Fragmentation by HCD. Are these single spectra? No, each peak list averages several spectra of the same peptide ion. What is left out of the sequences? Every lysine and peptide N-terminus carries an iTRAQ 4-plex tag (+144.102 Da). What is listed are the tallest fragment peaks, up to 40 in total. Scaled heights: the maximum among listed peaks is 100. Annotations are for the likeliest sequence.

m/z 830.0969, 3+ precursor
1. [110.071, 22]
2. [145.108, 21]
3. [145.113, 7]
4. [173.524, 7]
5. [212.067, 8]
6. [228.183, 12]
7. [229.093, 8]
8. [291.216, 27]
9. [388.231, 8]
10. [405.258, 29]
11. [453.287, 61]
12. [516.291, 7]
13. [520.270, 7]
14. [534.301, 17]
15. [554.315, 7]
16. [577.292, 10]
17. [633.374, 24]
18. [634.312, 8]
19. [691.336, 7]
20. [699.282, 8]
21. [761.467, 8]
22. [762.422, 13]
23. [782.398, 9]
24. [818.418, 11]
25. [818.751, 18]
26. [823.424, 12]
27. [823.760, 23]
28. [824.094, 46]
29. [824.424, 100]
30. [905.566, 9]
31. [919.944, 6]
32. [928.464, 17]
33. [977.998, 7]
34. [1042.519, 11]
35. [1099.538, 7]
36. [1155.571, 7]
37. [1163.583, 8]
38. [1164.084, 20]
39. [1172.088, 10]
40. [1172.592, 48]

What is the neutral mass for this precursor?
2487.269 Da, i.e. (m/z − 1.00728) × 3.

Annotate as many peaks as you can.
291.22 y1; 405.26 y2; 534.30 y3; 905.57 y5; 453.29 y5++; 554.32 y7++; 782.40 y11++; 633.37 b3; 762.42 b4; 520.27 b6++; 577.29 b7++; 634.31 b8++; 691.34 b9++; 928.46 b12++; 978.00 b13++; 1042.52 b14++; 1099.54 b15++; 388.23 y2-NH3; 516.29 y3-H2O; 919.94 b12-NH3++; 824.09 precursor-H2O+++; 824.42 precursor-NH3+++; 229.09 internal NN; 145.11 intact tag

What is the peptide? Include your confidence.
SEKEYNNNNSDKVENK, 99%

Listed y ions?
y1, y2, y3, y5, y7 and y11.